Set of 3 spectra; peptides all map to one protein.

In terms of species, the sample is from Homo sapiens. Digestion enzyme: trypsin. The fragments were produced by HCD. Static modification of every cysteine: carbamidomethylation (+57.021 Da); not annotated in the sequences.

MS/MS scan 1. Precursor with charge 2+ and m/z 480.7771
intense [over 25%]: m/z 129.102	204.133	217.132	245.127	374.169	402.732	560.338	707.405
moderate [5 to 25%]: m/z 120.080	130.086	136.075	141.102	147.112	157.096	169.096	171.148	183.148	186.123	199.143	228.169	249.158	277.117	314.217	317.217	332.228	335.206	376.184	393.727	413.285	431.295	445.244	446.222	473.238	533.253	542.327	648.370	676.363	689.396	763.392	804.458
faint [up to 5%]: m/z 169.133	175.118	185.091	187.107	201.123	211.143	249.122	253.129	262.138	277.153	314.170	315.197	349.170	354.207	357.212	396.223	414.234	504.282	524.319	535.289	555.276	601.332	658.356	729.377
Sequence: GVPFEVKGK
P(correct): 99%
Interpreted peaks:
  120.080 immonium F
  129.102 a(2)
  130.086 y(1)-NH3
  147.112 y(1)
  157.096 b(2)
  186.123 y(2)-H2O
  187.107 y(2)-NH3
  204.133 y(2)
  217.132 int(PF-CO)
  228.169 int(VK)
  245.127 int(PF)
  249.122 int(FE-CO)
  277.117 int(FE)
  314.217 y(3)-H2O
  332.228 y(3)
  354.207 y(6) 2+
  357.212 int(EVK)
  374.169 int(PFE)
  376.184 int(FEV)
  393.727 y(7)-H2O 2+
  402.732 y(7) 2+
  413.285 y(4)-H2O
  414.234 int(EVKG)
  431.295 y(4)
  473.238 int(VPFE)
  504.282 int(FEVK)
  542.327 y(5)-H2O
  560.338 y(5)
  601.332 int(PFEVK)
  658.356 int(PFEVKG)
  689.396 y(6)-H2O
  707.405 y(6)
  804.458 y(7)

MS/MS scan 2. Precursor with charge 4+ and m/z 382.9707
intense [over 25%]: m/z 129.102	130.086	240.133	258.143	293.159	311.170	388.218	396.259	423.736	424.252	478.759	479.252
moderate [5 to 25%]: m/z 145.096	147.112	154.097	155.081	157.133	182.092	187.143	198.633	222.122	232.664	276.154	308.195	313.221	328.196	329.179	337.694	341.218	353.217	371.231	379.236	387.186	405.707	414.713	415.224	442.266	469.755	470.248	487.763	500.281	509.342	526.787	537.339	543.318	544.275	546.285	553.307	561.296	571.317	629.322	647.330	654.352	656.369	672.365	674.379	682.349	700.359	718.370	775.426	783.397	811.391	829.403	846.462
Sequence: EKAILQATLREEK
P(correct): 99%
Interpreted peaks:
  129.102 y(1)-H2O
  130.086 y(1)-NH3
  147.112 y(1)
  240.133 b(2)-H2O
  258.143 b(2)
  276.154 y(2)
  311.170 b(3)-H2O
  313.221 int(KAI)
  329.179 b(3)
  337.694 y(5) 2+
  387.186 y(3)-H2O
  388.218 y(6) 2+
  415.224 y(7)-NH3 2+
  423.736 y(7) 2+
  424.252 b(4)-H2O
  442.266 b(4)
  478.759 y(8)-H2O 2+
  479.252 y(8)-NH3 2+
  487.763 y(8) 2+
  500.281 int(TLRE)
  537.339 b(5)-H2O
  544.275 y(4)-NH3
  561.296 y(4)
  656.369 y(5)-H2O
  674.379 y(5)
  775.426 y(6)
  846.462 y(7)

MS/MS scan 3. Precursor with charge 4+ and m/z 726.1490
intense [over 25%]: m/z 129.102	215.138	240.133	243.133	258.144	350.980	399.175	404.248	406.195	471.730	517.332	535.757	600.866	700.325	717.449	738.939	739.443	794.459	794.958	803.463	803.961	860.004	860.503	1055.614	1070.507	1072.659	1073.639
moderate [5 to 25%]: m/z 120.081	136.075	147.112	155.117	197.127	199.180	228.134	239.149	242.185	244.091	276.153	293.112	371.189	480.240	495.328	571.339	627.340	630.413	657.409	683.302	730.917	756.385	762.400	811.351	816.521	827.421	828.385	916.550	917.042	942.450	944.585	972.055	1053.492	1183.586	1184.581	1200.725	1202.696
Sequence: LEQKGAEADQIIEYLKQQVSLLKEK
P(correct): 99%
Interpreted peaks:
  129.102 y(1)-H2O
  136.075 immonium Y
  147.112 y(1)
  215.138 a(2)
  228.134 int(QV)
  242.185 int(LK)
  243.133 b(2)
  244.091 int(DQ)
  258.144 y(2)-H2O
  276.153 y(2)
  293.112 int(EY)
  371.189 b(3)
  404.248 y(3)
  406.195 int(IEY)
  471.730 b(9) 2+
  517.332 y(4)
  535.757 b(10) 2+
  600.866 y(10) 2+
  627.340 b(6)
  630.413 y(5)
  657.409 y(11) 2+
  717.449 y(6)
  738.939 y(12) 2+
  739.443 y(12) 2+ isotope
  756.385 b(7)
  794.459 y(13)-H2O 2+
  794.958 y(13)-H2O 2+ isotope
  803.463 y(13) 2+
  803.961 y(13) 2+ isotope
  816.521 y(7)
  827.421 b(8)
  860.004 y(14) 2+
  860.503 y(14) 2+ isotope
  916.550 y(15) 2+
  942.450 b(9)
  944.585 y(8)
  972.055 y(16)-NH3 2+
  1053.492 b(10)-NH3
  1055.614 y(9)-NH3
  1070.507 b(10)
  1183.586 b(11)
  1184.581 b(11) isotope
  1200.725 y(10)

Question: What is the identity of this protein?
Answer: Aminoacyl tRNA synthase complex-interacting multifunctional protein 1 (AIMP1, Q12904).

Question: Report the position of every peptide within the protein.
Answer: LEQKGAEADQIIEYLKQQVSLLKEK (11-35), EKAILQATLREEK (34-46), GVPFEVKGK (290-298).

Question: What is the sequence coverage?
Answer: 45 of 312 residues; coverage 14%.